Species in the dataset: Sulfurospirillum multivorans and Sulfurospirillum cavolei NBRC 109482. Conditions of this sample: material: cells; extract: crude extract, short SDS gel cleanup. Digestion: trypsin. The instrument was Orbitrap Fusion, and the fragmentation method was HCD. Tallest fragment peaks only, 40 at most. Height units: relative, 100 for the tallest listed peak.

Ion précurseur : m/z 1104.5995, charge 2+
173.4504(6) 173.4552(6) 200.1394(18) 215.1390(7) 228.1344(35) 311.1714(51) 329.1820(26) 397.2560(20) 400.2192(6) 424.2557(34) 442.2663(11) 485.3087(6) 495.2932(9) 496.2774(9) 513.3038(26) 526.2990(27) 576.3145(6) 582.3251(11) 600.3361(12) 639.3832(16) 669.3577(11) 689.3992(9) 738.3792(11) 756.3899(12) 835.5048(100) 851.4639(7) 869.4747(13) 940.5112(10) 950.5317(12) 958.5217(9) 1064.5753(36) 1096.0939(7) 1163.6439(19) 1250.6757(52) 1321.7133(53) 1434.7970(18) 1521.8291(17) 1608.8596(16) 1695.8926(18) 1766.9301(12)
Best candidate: NLTLASSSLASVNDPVIEHIK
Conf.: high
Other candidates: nothing close
PTMs: none
Elemental formula: C96H162N26O33
Calculated mass: 2207.1798 Da
Precursor error: +2.1 ppm
Source protein: Citrate lyase alpha chain (citF, A0AA86DYS8)
Location: 82-102
Protein's organism: Sulfurospirillum multivorans
Observed mass: 2207.184 Da
Peaks accounted for: y3 = 397.26; y4 = 526.30; y5 = 639.38; y7 = 835.50; y8 = 950.53; y9 = 1064.58; y10 = 1163.64; y10^2 = 582.33; y11 = 1250.68; y12 = 1321.71; y13 = 1434.80; y14 = 1521.83; y15 = 1608.86; y16 = 1695.89; y17 = 1766.93; y18^2 = 940.51; b2 = 228.13; b3 = 329.18; b4 = 442.27; b5 = 513.30; b6 = 600.34; b10 = 958.52; b3-18 = 311.17; b4-18 = 424.26; b5-18 = 495.29; b5-17 = 496.28; b7-18 = 669.36; b8-18 = 756.39; b9-18 = 869.47; a2 = 200.14; a5 = 485.31; prec-17^2 = 1096.09; internal LT = 215.14; internal PVIEH = 576.31; internal PVIEHI = 689.40